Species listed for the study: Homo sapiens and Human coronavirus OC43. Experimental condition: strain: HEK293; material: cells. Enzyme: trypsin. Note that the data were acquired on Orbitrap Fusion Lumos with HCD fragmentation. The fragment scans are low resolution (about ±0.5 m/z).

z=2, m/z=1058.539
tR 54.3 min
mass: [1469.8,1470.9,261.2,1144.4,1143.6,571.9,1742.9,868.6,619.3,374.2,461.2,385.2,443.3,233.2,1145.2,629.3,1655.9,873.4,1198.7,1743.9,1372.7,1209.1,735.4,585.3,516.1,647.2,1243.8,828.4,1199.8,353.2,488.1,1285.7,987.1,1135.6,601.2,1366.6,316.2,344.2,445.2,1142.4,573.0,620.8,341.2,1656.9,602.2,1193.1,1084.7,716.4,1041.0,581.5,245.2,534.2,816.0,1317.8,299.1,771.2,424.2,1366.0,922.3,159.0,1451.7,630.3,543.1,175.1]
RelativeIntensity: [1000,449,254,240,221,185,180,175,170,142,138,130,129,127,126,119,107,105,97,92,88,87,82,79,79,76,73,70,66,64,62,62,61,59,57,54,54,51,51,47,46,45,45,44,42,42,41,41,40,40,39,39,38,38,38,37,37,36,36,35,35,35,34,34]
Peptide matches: {"PYISWPSSGGSEPSVTVPLR": 0.99}
PTMs: none | Monoisotopic mass: 2115.0637 Da | Share of listed intensity explained: 64% | Protein's organism: Homo sapiens | Measured neutral mass: 2115.063 Da | Stretches of unproven order: P1-Y2, S11-E12, P13-V15, T16-V17, P18-L19
Peak assignments: 175.1: y(1), 385.2: y(3), 585.3: y(5), 868.6: y(8), 1084.7: y(10), 1198.7: y(12), 1285.7: y(13), 1372.7: y(14), 1469.8: y(15), 735.4: y(15)^2, 1655.9: y(16), 828.4: y(16)^2, 1742.9: y(17), 261.2: b(2), 374.2: b(3), 461.2: b(4), 647.2: b(5), 1451.7: y(15)-H2O, 443.3: b(4)-H2O, 629.3: b(5)-H2O, 233.2: a(2), 619.3: a(5), 716.4: a(6), 159.0: immonium W, 630.3: b(5)-H2O 13C, 1199.8: y(12) 13C, 1470.9: y(15) 13C, 1656.9: y(16) 13C, 1743.9: y(17) 13C